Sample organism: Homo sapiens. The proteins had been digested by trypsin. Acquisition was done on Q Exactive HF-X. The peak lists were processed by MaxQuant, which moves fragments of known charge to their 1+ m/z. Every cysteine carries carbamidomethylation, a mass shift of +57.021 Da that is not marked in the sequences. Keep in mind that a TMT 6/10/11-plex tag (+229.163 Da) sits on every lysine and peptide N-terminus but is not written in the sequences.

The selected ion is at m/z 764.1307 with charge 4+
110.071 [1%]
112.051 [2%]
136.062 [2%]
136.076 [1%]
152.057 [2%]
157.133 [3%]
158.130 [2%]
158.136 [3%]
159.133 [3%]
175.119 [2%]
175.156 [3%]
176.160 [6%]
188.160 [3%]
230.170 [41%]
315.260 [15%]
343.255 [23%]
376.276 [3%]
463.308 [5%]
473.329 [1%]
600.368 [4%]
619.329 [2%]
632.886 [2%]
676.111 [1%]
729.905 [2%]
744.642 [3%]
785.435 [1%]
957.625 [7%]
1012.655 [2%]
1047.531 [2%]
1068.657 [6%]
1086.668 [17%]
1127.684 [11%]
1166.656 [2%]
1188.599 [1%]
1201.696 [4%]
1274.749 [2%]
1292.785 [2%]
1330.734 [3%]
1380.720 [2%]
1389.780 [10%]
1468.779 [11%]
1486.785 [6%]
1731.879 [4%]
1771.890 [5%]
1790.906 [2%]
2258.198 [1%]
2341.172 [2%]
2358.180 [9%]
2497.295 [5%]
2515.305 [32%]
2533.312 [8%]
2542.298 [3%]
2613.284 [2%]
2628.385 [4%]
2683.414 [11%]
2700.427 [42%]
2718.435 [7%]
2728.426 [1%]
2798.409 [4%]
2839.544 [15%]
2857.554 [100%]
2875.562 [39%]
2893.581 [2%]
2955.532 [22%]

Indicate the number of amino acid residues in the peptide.
The peptide is 17 residues long.

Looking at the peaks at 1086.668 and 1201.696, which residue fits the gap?
Taking the difference yields 115.028, in agreement with aspartate (D), residue mass 115.027.

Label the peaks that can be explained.
immonium H: 110.071
cleaved tag: 230.170
a1: 315.260
b1: 343.255
y1: 376.276
y2: 463.308
y3: 600.368
b9-H3PO4(2+): 729.905
internal PNTKD: 785.435
y4: 957.625
b5: 1012.655
y5-H2O: 1068.657
y5: 1086.668
b6: 1127.684
y6: 1201.696
b7: 1274.749
y7: 1330.734
b8: 1389.780
y16-H3PO4: 2613.284

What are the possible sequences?
1. IPNTKDFDS[+79.9663]S[+79.9663]EDEKHSK - confident, 99%

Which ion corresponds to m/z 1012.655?
m/z 1012.655 is due to b5, that is, the first 5 residues (IPNTK), charge 1+.

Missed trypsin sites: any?
Cleavage did not occur after K5 and K14; the total is 2.

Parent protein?
Transcriptional regulator ATRX (ATRX, P46100), residues 841 to 857.

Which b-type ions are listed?
b1, b5, b6, b7 and b8.